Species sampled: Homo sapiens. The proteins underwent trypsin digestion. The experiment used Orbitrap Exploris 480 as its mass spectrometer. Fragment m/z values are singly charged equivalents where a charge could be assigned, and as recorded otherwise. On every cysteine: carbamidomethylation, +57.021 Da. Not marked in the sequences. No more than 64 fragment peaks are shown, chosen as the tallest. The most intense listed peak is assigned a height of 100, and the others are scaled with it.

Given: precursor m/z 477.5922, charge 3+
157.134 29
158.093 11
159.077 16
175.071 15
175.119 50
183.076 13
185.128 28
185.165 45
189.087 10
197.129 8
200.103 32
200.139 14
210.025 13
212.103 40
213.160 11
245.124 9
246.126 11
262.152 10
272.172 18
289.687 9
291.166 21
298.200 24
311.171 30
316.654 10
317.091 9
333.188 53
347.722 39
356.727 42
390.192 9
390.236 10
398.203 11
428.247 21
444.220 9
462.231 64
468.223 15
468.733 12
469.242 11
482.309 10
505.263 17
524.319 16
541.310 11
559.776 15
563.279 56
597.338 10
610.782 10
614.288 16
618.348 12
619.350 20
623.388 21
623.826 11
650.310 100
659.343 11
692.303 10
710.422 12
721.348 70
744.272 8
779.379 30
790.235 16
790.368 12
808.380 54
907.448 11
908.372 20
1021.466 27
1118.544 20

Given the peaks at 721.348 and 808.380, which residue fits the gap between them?
Difference 87.032, in line with serine (S) (residue mass 87.032).

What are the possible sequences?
{"IAKPNVSASTQ(deam)ASR": 0.99}

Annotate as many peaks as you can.
650.310 is y6+, 721.348 is y7+, 462.231 is y4+, 563.279 is y5+, 808.380 is y8+, 333.188 is y3+, 175.119 is y1+, 212.103 is internal PN, 311.171 is internal PNV, 157.134 is a2+, 185.128 is b2+, 623.388 is b6+, 1118.544 is y11+, 159.077 is internal SA, 524.319 is b5+, 559.776 is y11++, 200.139 is internal AK, 790.368 is y8-H2O+, 710.422 is b7+, 398.203 is internal PNVS, 623.826 is y12++, 907.448 is y9+, 469.242 is internal PNVSA, 659.343 is y13++, 158.093 is y1-NH3+, 262.152 is y2+, 316.654 is y6-H2O++, 189.087 is internal ST, 245.124 is y2-NH3+, 444.220 is y4-H2O+, 197.129 is b4-NH3++

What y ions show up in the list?
y1, y2, y3, y4, y5, y6, y7, y8, y9, y11, y12 and y13.